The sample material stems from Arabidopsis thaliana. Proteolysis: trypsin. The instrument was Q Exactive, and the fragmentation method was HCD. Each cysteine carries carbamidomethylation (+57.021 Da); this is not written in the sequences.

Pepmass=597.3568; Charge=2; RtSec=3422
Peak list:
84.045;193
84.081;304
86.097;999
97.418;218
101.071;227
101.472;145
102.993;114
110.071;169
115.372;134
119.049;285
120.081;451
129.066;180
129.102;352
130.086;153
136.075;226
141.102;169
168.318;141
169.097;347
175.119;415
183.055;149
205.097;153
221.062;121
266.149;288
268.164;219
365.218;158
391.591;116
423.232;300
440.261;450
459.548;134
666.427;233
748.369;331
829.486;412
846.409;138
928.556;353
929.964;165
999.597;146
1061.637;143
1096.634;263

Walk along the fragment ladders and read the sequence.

Precursor neutral mass is 1192.699 Da (m/z 597.3568, charge state 2+).

y ions: C-terminus first, starting mass water plus a proton (19.018):
y1 175.119: +156.101 = R
y 440.261: +265.142 = a mass that would fit H + K
y 666.427: +226.166 = a gap consistent with L/I + L/I
y 829.486: +163.059 = Y
y 928.556: +99.070 = V
y 999.597: +71.041 = A
What is left from the last y ion to MH+: 194.11 = a gap consistent with P + P

b series | from N-terminus | start H+ (1.007):
b 266.149: +265.142 = a mass that would fit H + K
b 365.218: +99.069 = V

Together the steps give [194.11 Da]AVY[226.166 Da][265.142 Da]R, with each open stretch written as its mass.

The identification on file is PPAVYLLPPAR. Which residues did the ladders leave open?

194.11 Da is PP, whose residues add up to 194.106.
226.166 Da is LL, whose residues add up to 226.168.
265.142 Da is PPA, whose residues add up to 265.143.
The whole peptide comes to 1192.697 Da, against 1192.699 measured.

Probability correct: 99%
Annotation:
175.119 → y1
440.261 → y4
666.427 → y6
829.486 → y7
928.556 → y8
999.597 → y9
266.149 → b3
365.218 → b4
423.232 → y4-NH3
141.102 → PA-CO internal
169.097 → PA internal
268.164 → PAV internal
86.097 → L/I immonium
136.075 → Y immonium